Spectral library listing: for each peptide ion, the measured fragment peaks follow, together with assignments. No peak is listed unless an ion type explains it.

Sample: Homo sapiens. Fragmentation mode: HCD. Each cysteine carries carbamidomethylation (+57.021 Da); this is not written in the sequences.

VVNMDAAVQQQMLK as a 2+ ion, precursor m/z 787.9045
129.10 | 869 = y1-H2O
130.09 | 412 = y1-NH3
147.11 | 879 = y1
171.15 | 958 = a2
199.14 | 637 = b2
258.11 | 169 = int. DAA
260.20 | 296 = y2
313.19 | 905 = b3
357.18 | 193 = int. DAAV
361.12 | 252 = int. NMD
391.24 | 225 = y3
519.30 | 229 = y4
647.36 | 309 = y5
758.39 | 275 = y6-NH3
775.41 | 726 = y6
874.48 | 702 = y7
945.52 | 757 = y8
999.53 | 349 = y9-NH3
1016.55 | 780 = y9
1131.59 | 1000 = y10
1262.63 | 335 = y11
1376.66 | 578 = y12
Assignment confidence: 99%

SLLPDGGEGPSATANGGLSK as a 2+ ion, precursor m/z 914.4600
102.06 | 78 = imm. E
127.09 | 97 = int. GP-CO
129.10 | 683 = y1-H2O
130.09 | 178 = y1-NH3
147.11 | 266 = y1
155.08 | 88 = int. GP
173.13 | 943 = a2
185.09 | 234 = int. PS
187.07 | 90 = int. GE
201.12 | 1000 = b2
213.09 | 370 = int. PD
234.14 | 319 = y2
270.11 | 268 = int. PDG
327.13 | 216 = int. PDGG
404.25 | 87 = y4
456.17 | 355 = int. PDGGE
461.27 | 218 = y5
513.19 | 91 = int. PDGGEG
575.31 | 272 = y6
646.35 | 182 = y7
747.40 | 398 = y8
748.85 | 122 = y17-H2O++
757.85 | 519 = y17++
814.39 | 91 = y18++
814.90 | 104 = y18++ isotope
818.44 | 167 = y9
905.46 | 131 = y10
1002.52 | 419 = y11
1042.51 | 80 = y12-NH3
1059.54 | 700 = y12
1188.57 | 103 = y13
1302.63 | 182 = y15
1514.69 | 217 = y17
Assignment confidence: 99%